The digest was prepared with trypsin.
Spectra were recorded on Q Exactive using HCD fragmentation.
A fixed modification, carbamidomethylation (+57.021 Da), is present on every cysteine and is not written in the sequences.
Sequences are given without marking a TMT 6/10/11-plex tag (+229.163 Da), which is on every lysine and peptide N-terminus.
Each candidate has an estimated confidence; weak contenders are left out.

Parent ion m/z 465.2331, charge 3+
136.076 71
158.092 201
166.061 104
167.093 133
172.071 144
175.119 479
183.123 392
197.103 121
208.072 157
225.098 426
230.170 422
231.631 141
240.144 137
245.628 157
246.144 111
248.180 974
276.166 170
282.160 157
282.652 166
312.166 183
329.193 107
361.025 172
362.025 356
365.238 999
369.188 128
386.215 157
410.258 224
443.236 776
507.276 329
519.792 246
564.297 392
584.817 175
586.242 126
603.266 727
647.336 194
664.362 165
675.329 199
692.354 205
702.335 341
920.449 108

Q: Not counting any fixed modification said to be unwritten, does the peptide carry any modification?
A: The answer is no.

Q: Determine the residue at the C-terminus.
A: Arginine (R).

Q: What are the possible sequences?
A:
1. YNGQVCGGPGR [99%]

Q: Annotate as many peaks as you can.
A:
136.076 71 Imm-Y
158.092 201 y1-NH3
166.061 104 ?
167.093 133 ?
172.071 144 NG internal
175.119 479 y1
183.123 392 ?
197.103 121 ?
208.072 157 ?
225.098 426 ?
230.170 422 whole tag
231.631 141 ?
240.144 137 ?
245.628 157 ?
246.144 111 ?
248.180 974 ?
276.166 170 ?
282.160 157 ?
282.652 166 ?
312.166 183 y3-NH3
329.193 107 y3
361.025 172 ?
362.025 356 ?
365.238 999 a1
369.188 128 y4-NH3
386.215 157 y4
410.258 224 ?
443.236 776 y5
507.276 329 b2
519.792 246 ?
564.297 392 b3
584.817 175 ?
586.242 126 y6-NH3
603.266 727 y6
647.336 194 ?
664.362 165 a4
675.329 199 b4-NH3
692.354 205 b4
702.335 341 y7
920.449 108 ?